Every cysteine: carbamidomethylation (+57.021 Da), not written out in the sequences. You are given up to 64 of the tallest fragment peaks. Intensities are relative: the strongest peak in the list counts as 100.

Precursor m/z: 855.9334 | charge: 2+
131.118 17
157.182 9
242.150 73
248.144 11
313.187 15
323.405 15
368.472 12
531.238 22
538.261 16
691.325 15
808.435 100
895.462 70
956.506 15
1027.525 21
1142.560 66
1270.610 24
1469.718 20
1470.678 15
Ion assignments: 531.238 is y4; 956.506 is y8; 1027.525 is y9; 1142.560 is y10; 1270.610 is y11; 1469.718 is y13; 242.150 is b2; 313.187 is b3; 691.325 is y12-NH3^2
Putative peptide: LQAQQDAVNLVCHSK
Chance of being right: 0.99
PTMs: only the fixed ones
Elemental formula: C71H119N23O24S
Precursor error: +0.2 ppm
Matched intensity: 50%
Bond coverage: 7 of 14
Measured neutral mass: 1709.852 Da

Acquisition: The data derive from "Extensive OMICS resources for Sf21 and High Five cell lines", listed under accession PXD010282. The study's record names Spodoptera frugiperda and Trichoplusia ni. Experimental condition: strain: High Five; material: cells; extract: tryptic peptides, high pH reversed-phase prefractionated; method: MaxQuant Andromeda peak list, HCD FTMS. enzyme=trypsin. Charge deconvolution was applied to those fragments whose charge was readable.